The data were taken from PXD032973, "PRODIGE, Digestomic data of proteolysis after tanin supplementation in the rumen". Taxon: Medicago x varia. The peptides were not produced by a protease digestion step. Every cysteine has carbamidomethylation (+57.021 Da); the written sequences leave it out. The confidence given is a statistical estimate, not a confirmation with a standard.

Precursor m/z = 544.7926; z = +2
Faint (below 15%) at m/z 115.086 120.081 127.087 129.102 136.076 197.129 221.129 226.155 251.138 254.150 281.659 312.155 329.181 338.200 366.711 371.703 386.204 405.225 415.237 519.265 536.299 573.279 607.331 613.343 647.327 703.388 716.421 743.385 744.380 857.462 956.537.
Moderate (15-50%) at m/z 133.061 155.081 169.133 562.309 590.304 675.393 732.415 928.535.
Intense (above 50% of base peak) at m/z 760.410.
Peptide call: FTRGGALGPVN, probability 0.90
Chemical formula: C48H77N15O14; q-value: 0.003; Measured neutral mass: 1087.571 Da; Order taken from the database: F1-R3
What each peak is:
760.410  b8
133.061  y1
928.535  a10
732.415  a8
675.393  a7
169.133  internal-PV-CO
590.304  b6
155.081  internal-GP
562.309  a6
197.129  internal-PV
120.081  imm(F)
703.388  b7
127.087  internal-GP-CO
329.181  y3
405.225  b3
254.150  internal-GPV
312.155  y3-NH3
573.279  b6-NH3
857.462  b9
956.537  b10
386.204  y4
743.385  b8-NH3
519.265  b5
371.703  b8-H2O++
221.129  a2